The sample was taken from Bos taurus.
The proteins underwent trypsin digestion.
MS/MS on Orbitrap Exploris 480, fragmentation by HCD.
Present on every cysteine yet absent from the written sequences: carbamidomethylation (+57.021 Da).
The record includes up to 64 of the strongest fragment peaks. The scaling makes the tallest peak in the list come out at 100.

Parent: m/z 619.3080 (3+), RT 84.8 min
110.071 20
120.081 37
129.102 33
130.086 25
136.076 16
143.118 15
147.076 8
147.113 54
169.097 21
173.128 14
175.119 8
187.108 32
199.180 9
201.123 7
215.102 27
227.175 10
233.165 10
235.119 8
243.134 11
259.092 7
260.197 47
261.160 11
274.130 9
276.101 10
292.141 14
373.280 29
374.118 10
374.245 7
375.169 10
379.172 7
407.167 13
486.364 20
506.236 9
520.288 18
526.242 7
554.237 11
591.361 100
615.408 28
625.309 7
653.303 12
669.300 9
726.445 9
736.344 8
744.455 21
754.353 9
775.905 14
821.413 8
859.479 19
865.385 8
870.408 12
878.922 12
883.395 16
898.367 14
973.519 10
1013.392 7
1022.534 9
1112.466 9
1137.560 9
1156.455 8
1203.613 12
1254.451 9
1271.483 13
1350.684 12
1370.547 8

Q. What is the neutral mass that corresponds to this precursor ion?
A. 1854.902 Da, calculated as (m/z − 1.00728) × 3.

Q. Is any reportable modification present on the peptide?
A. Nope.

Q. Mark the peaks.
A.
y1+: 147.113
y2+: 260.197
y3+: 373.280
y4+: 486.364
y5+: 615.408
y6+: 744.455
y7+: 859.479
y8+: 973.519
y10+: 1203.613
y11+: 1350.684
y14++: 821.413
y15++: 878.922
b2+: 215.102
b5+: 506.236
b6+: 653.303
b7+: 754.353
b8+: 883.395
b10+: 1112.466
b12+: 1370.547
y1-H2O+: 129.102
y1-NH3+: 130.086
y6-H2O+: 726.445
y15-NH3++: 870.408
b7-H2O+: 736.344
b8-H2O+: 865.385
a2+: 187.108
a6+: 625.309
internal IL-CO: 199.180
internal IL: 227.175
internal PH: 235.119
internal EI: 243.134
internal EE: 259.092
internal GPH: 292.141
internal DEE: 374.118
internal DGPH: 407.167
immonium H: 110.071
immonium F: 120.081

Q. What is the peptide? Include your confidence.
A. VDGPHFTENDEEILLK
Probability correct: 99%

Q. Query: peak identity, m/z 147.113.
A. m/z 147.113, ion y1+, the last residue (K), charge 1+.

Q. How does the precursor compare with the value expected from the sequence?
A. The calculated m/z is 619.3073, so the error is +1.2 ppm.